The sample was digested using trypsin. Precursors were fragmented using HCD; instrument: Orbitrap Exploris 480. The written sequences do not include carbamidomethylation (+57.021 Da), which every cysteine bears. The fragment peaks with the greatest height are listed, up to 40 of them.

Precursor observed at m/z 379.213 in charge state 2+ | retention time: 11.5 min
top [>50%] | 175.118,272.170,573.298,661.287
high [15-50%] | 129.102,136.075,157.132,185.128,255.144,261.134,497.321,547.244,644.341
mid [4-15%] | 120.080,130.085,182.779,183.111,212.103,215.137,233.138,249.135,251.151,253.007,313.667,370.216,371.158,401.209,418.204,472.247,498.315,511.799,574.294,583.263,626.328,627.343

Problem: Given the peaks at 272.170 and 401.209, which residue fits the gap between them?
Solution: Between the peaks lies a gap of 129.039, matching glutamate (E), for which the residue mass is 129.043.

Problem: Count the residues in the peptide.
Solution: 7 residues long.

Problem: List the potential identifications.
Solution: LATAEPR, probability 0.99

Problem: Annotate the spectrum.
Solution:
  157.132 a(2)
  175.118 y(1)
  185.128 b(2)
  255.144 y(2)-NH3
  272.170 y(2)
  313.667 y(6)-H2O^2
  401.209 y(3)
  472.247 y(4)
  573.298 y(5)
  626.328 y(6)-H2O
  644.341 y(6)

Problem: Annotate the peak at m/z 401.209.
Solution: The peak at m/z 401.209 is assigned to y(3), which represents the last 3 residues (EPR), charge 1+.

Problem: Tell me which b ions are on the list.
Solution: b2.

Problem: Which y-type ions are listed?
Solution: y1, y2, y3, y4, y5 and y6.